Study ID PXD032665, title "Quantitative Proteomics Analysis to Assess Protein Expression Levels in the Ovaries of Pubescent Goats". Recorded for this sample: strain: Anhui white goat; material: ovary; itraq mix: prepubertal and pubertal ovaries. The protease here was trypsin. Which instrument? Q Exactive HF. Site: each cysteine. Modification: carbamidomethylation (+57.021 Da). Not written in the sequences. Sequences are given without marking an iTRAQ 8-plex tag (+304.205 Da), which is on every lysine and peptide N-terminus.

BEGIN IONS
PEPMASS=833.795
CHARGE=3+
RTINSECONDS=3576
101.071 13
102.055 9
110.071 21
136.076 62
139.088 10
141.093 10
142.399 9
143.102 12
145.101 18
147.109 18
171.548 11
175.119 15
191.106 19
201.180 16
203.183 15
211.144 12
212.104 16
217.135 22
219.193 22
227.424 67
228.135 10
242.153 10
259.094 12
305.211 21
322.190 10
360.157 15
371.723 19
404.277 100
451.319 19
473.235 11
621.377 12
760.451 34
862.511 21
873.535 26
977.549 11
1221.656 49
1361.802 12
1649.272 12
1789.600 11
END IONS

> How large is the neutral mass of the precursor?
Using (m/z − 1.00728) × 3, the mass is 2498.363 Da.

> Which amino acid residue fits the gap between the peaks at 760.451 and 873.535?
For a gap of 113.084, the match is leucine or isoleucine (L/I), with residue mass 113.084.

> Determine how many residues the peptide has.
19 residues long.

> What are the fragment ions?
- y1, 175.119
- y2, 322.190
- y5, 621.377
- y7, 862.511
- y8, 977.549
- y10, 1221.656
- b1, 404.277
- b5, 760.451
- b6, 873.535
- int(PFD), 360.157
- Imm-Q, 101.071
- Imm-E, 102.055
- Imm-Y, 136.076
- tag ion, 305.211

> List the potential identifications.
VPTTGIIEYPFDLQSVIFR
Reliability: 99%